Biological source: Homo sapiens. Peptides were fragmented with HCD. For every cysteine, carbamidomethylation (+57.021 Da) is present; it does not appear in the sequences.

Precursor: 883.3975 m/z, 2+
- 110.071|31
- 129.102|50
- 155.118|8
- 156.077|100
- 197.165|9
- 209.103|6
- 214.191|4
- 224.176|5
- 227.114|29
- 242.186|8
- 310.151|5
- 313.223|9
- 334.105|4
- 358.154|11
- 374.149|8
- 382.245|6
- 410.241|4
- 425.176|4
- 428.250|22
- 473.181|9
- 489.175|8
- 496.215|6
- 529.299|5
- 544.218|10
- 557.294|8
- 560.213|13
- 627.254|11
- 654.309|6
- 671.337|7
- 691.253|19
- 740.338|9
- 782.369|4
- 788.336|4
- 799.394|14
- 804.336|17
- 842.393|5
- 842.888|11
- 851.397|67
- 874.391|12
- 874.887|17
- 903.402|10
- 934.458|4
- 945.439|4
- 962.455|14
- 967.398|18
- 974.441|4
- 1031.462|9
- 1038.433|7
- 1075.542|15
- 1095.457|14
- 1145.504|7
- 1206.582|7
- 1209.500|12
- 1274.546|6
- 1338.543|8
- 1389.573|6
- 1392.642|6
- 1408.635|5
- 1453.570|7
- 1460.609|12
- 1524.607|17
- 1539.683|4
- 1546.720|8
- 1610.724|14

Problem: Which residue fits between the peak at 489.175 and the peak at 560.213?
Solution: The gap comes to 71.038. The residue that fits is alanine (A), residue mass 71.037.

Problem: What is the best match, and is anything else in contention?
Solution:
  KIADENGAYLMADM(+15.99)AH 90%
  KIADENGAYLM(+15.99)ADMAH 10%
Positional isomers that this scan does not fully resolve.

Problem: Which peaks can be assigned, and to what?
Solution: imm. H = 110.07 | y1 = 156.08 | y2-18 = 209.10 | a2 = 214.19 | b2-18 = 224.18 | y2 = 227.11 | b2 = 242.19 | y3-64 = 310.15 | b3 = 313.22 | internal ADM(+15.99) = 334.11 | y3 = 374.15 | b4-18 = 410.24 | y4-64 = 425.18 | b4 = 428.25 | y4 = 489.18 | y5-64 = 496.22 | a5 = 529.30 | b5 = 557.29 | y5 = 560.21 | y6-64 = 627.25 | b6-17 = 654.31 | b6 = 671.34 | y6 = 691.25 | y7-64 = 740.34 | b8-17 = 782.37 | b8 = 799.39 | y7 = 804.34 | precursor-64^2+ = 851.40 | precursor-18^2+ = 874.39 | precursor-17^2+ = 874.89 | y8-64 = 903.40 | a9 = 934.46 | b9-17 = 945.44 | b9 = 962.46 | y8 = 967.40 | y9-64 = 974.44 | y10-64 = 1031.46 | y9 = 1038.43 | b10 = 1075.54 | y10 = 1095.46 | y11-64 = 1145.50 | b11 = 1206.58 | y11 = 1209.50 | y12-64 = 1274.55 | y12 = 1338.54 | y13-64 = 1389.57 | b13 = 1392.64 | y13 = 1453.57 | y14-64 = 1460.61 | y14 = 1524.61 | b14 = 1539.68 | b15-64 = 1546.72 | b15 = 1610.72